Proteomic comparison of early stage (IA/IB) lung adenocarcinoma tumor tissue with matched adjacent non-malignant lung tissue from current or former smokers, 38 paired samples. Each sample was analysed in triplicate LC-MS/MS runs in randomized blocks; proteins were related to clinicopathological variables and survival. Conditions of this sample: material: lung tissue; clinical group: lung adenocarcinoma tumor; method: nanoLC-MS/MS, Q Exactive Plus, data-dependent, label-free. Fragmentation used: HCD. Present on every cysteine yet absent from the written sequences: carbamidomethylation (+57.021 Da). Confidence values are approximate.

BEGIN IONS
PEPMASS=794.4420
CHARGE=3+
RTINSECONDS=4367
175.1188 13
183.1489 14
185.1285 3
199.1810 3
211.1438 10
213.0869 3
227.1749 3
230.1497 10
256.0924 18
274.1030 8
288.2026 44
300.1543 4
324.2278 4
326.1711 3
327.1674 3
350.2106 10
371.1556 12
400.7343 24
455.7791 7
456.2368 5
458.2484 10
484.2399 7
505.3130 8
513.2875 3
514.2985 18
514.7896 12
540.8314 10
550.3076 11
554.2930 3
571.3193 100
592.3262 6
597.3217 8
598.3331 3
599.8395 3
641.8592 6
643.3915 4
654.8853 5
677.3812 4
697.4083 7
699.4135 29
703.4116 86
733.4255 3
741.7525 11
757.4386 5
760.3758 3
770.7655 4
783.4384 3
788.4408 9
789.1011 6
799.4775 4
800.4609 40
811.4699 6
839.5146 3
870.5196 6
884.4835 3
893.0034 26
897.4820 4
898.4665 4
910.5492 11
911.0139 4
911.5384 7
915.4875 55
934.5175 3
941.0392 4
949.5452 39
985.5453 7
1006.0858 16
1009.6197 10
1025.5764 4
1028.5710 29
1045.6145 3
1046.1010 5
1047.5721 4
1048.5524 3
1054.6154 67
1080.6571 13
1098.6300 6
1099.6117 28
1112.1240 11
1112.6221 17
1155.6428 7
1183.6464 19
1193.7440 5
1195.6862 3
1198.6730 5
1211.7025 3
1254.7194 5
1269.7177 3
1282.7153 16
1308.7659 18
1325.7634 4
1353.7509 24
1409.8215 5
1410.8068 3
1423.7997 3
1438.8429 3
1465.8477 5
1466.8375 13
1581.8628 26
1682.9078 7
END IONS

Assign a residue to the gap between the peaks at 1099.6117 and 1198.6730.
gap=99.0613; residue=valine (V); residue mass=99.0684

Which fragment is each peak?
175.1188 [y1], 288.2026 [y2], 514.2985 [y4], 571.3193 [y5], 699.4135 [y6], 350.2106 [y6++], 800.4609 [y7], 400.7343 [y7++], 915.4875 [y8], 458.2484 [y8++], 1028.5710 [y9], 514.7896 [y9++], 1099.6117 [y10], 550.3076 [y10++], 1198.6730 [y11], 599.8395 [y11++], 1269.7177 [y12], 1465.8477 [y14], 733.4255 [y14++], 811.4699 [y15++], 893.0034 [y16++], 949.5452 [y17++], 1006.0858 [y18++], 1054.6154 [y19++], 703.4116 [y19+++], 1112.1240 [y20++], 741.7525 [y20+++], 1155.6428 [y21++], 770.7655 [y21+++], 274.1030 [b3], 371.1556 [b4], 484.2399 [b5], 597.3217 [b6], 1183.6464 [b11], 592.3262 [b11++], 1282.7153 [b12], 641.8592 [b12++], 1353.7509 [b13], 677.3812 [b13++], 1466.8375 [b14], 1581.8628 [b15], 1682.9078 [b16], 934.5175 [b18++], 1047.5721 [b20++], 554.2930 [y5-NH3], 783.4384 [y7-NH3], 897.4820 [y8-H2O], 884.4835 [y16-NH3++], 941.0392 [y17-NH3++], 1045.6145 [y19-H2O++], 1046.1010 [y19-NH3++], 256.0924 [b3-H2O], 1254.7194 [a12], 1325.7634 [a13], 1438.8429 [a14], 788.4408 [precursor-H2O+++], 183.1489 [PI-CO internal], 185.1285 [AL internal], 199.1810 [IL-CO internal], 211.1438 [PI internal], 213.0869 [DP internal], 227.1749 [IL internal], 230.1497 [TK internal], 300.1543 [ALD internal], 324.2278 [PIL internal], 326.1711 [DPI internal], 643.3915 [PILYR internal], 1112.6221 [y20++ iso1]

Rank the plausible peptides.
ASDPILYRPVAVALDTKGPEIR (prob. 99%)